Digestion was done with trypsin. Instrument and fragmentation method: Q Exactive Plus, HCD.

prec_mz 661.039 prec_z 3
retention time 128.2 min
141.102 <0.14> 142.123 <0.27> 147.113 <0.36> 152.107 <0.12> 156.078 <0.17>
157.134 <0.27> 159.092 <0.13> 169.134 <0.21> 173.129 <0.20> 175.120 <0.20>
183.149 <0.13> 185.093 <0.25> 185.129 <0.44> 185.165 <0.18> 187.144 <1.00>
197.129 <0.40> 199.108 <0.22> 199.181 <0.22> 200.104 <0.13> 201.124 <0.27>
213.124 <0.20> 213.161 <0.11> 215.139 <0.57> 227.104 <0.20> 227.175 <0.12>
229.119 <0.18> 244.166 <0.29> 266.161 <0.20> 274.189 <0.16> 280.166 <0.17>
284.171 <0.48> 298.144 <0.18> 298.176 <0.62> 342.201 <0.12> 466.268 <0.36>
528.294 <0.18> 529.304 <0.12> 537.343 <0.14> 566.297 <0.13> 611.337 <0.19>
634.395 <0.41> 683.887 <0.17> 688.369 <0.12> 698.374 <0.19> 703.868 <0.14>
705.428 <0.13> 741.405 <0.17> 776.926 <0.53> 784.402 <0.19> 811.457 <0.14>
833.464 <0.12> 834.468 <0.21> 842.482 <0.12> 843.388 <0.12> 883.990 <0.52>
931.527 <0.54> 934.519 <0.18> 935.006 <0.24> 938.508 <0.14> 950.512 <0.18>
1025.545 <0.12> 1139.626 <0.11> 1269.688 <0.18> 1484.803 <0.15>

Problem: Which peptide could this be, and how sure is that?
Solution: {"LTTLADLFRPPIDLMHK": 0.99}

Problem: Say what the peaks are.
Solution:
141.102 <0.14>[unassigned] 142.123 <0.27>[unassigned] 147.113 <0.36>[y1] 152.107 <0.12>[unassigned] 156.078 <0.17>[unassigned]
157.134 <0.27>[unassigned] 159.092 <0.13>[unassigned] 169.134 <0.21>[unassigned] 173.129 <0.20>[unassigned] 175.120 <0.20>[unassigned]
183.149 <0.13>[unassigned] 185.093 <0.25>[unassigned] 185.129 <0.44>[unassigned] 185.165 <0.18>[unassigned] 187.144 <1.00>[a2]
197.129 <0.40>[b2-18] 199.108 <0.22>[unassigned] 199.181 <0.22>[unassigned] 200.104 <0.13>[unassigned] 201.124 <0.27>[unassigned]
213.124 <0.20>[unassigned] 213.161 <0.11>[unassigned] 215.139 <0.57>[b2] 227.104 <0.20>[unassigned] 227.175 <0.12>[unassigned]
229.119 <0.18>[unassigned] 244.166 <0.29>[unassigned] 266.161 <0.20>[y2-18] 274.189 <0.16>[unassigned] 280.166 <0.17>[unassigned]
284.171 <0.48>[y2] 298.144 <0.18>[unassigned] 298.176 <0.62>[b3-18] 342.201 <0.12>[unassigned] 466.268 <0.36>[unassigned]
528.294 <0.18>[y4] 529.304 <0.12>[unassigned] 537.343 <0.14>[unassigned] 566.297 <0.13>[unassigned] 611.337 <0.19>[unassigned]
634.395 <0.41>[unassigned] 683.887 <0.17>[y11(2+)] 688.369 <0.12>[unassigned] 698.374 <0.19>[unassigned] 703.868 <0.14>[unassigned]
705.428 <0.13>[unassigned] 741.405 <0.17>[y12(2+)] 776.926 <0.53>[y13(2+)] 784.402 <0.19>[unassigned] 811.457 <0.14>[unassigned]
833.464 <0.12>[y14(2+)] 834.468 <0.21>[unassigned] 842.482 <0.12>[unassigned] 843.388 <0.12>[unassigned] 883.990 <0.52>[y15(2+)]
931.527 <0.54>[unassigned] 934.519 <0.18>[y16(2+)] 935.006 <0.24>[unassigned] 938.508 <0.14>[unassigned] 950.512 <0.18>[y8]
1025.545 <0.12>[unassigned] 1139.626 <0.11>[unassigned] 1269.688 <0.18>[unassigned] 1484.803 <0.15>[unassigned]
Probably mixed in: LLDLENIQIPEAPPPVPK (3+), giving b2 227.175, y2 244.166, b3 342.201, y5 537.343, y6 634.395, b6 698.374, y7 705.428, b7 811.457, y8 834.468, y9 931.527